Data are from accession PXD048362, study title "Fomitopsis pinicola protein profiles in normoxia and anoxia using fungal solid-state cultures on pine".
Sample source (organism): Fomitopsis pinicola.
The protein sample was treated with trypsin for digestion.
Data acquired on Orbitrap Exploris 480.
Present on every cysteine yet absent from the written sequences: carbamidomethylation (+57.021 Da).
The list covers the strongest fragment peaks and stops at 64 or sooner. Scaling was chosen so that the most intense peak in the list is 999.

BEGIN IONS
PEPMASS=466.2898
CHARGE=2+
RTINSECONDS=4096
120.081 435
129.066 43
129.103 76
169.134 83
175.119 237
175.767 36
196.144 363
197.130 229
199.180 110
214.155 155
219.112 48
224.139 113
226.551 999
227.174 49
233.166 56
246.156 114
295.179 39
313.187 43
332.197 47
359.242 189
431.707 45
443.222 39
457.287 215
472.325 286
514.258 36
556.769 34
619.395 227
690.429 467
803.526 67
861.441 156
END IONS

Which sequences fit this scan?
QLAFLLAR
Reliability: almost certain

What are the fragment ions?
690.429 (y6); 120.081 (F immonium); 472.325 (y4); 175.119 (y1); 619.395 (y5); 457.287 (p-H2O++); 359.242 (y3); 214.155 (a2); 246.156 (y2); 224.139 (b2-H2O); 199.180 (int. LL-CO); 227.174 (int. LL); 219.112 (int. AF); 332.197 (int. LAF); 313.187 (b3); 295.179 (b3-H2O)